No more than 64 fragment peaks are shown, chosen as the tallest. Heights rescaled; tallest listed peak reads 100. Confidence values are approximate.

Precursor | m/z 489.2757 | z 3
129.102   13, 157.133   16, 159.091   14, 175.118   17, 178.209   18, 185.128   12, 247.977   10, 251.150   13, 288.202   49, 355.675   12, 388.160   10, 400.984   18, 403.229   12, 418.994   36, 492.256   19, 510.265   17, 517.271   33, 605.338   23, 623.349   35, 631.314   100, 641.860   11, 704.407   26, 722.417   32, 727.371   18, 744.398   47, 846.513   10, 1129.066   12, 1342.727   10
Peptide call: LHTGTLVLNNDLR
Conf.: 99%
Also possible: none close
Modifications: none; Backbone bonds with an ion: 9 of 12; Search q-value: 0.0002; Order not fixed by the main ion series: L1-H2, T3-T5
Fragment assignments:
175.118: y1 +R
288.202: y2 +L
403.229: y3 +D
517.271: y4 +N
631.314: y5 +N
744.398: y6 +L
251.150: b2 +LH
510.265: b5 +TGT
623.349: b6 +L
722.417: b7 +V
727.371: y6-NH3
492.256: b5-H2O
605.338: b6-H2O
704.407: b7-H2O

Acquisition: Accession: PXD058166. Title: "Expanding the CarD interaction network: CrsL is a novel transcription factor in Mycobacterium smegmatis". The sample comes from Mycolicibacterium smegmatis. Sample details: material: cells; genotype: wild type (untagged); time: stationary phase (24 h); medium: Middlebrook 7H9 with 0.2% glycerol and 0.05% Tween 80; extract: anti-FLAG immunoprecipitation eluate. Cleaved with trypsin. Measured on Orbitrap Fusion Lumos (HCD).